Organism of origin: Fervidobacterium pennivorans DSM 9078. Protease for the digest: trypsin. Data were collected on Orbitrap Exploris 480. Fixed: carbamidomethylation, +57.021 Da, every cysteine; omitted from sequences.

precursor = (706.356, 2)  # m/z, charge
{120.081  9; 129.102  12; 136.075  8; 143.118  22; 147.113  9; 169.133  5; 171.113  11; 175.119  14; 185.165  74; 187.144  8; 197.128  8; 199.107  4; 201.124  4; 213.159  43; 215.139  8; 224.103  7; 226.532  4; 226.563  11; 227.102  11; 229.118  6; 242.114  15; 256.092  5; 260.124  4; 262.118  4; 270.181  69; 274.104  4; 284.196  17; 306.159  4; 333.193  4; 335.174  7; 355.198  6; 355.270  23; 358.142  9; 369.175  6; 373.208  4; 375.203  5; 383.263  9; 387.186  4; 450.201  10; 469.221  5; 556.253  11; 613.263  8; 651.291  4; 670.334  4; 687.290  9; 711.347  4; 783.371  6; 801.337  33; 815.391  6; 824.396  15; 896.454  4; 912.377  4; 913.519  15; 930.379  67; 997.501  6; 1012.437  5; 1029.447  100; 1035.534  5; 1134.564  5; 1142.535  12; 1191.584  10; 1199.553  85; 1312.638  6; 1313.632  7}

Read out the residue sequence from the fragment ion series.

Since the precursor at m/z 706.356 has charge 2+, its neutral mass is 1410.697 Da.

The y ladder begins at 19.018 (water plus a proton) and is read from the C-terminus:
y1 175.119: +156.101 = R
y2 306.159: +131.040 = M
y3 469.221: +163.062 = Y
y4 556.253: +87.032 = S
y5 687.290: +131.037 = M
y6 801.337: +114.047 = N
y7 930.379: +129.042 = E
y8 1029.447: +99.068 = V
y9 1142.535: +113.088 = L/I
y10 1199.553: +57.018 = G
y11 1312.638: +113.085 = L/I
Taking the last y ion from MH+ leaves 99.07 = V

Here is the b series, read from the N-terminus and starting from a proton (1.007):
b2 213.159: +212.152 = a mass that would fit L/I + V
b3 270.181: +57.022 = G
b4 383.263: +113.082 = L/I

The peptide matched here is VLGIVENMSYMR; its mass is calculated as 1410.700 Da. The masses do not tell L from I, so that choice is not read from the ladders.

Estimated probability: 0.99
Peak assignments:
ion	m/z
imm(Y)	136.075
internal-LG-CO	143.118
internal-LG	171.113
y1+	175.119
a2+	185.165
internal-VE-CO	201.124
b2+	213.159
internal-VE	229.118
b3+	270.181
internal-LGI	284.196
y2+	306.159
a4+	355.270
b4+	383.263
y3+	469.221
y4+	556.253
y5+	687.290
y6+	801.337
y7-H2O+	912.377
y7+	930.379
y8+	1029.447
y9+	1142.535
y10+	1199.553
y11+	1312.638
y11+ M+1	1313.632